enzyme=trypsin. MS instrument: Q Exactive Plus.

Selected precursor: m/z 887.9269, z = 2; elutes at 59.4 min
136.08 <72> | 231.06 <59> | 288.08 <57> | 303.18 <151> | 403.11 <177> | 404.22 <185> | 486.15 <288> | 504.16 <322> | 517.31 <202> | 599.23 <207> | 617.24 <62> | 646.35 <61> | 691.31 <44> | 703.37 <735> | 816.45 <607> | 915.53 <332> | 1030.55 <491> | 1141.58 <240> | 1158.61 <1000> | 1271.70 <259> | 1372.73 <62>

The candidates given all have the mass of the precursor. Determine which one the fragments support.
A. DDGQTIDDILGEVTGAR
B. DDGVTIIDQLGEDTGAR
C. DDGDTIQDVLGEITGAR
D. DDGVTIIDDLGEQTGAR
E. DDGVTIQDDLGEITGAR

C
For the b and y ions, the match counts are 6 for A, 4 for B, 16 for C, 4 for D and 8 for E.

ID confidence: 99%
Assigned peaks: y3+ at 303.18, y4+ at 404.22, y5+ at 517.31, y6+ at 646.35, y7+ at 703.37, y8+ at 816.45, y9+ at 915.53, y10+ at 1030.55, y11+ at 1158.61, y12+ at 1271.70, y13+ at 1372.73, b2+ at 231.06, b3+ at 288.08, b4+ at 403.11, b5+ at 504.16, b6+ at 617.24, y11-NH3+ at 1141.58, b5-H2O+ at 486.15, b6-H2O+ at 599.23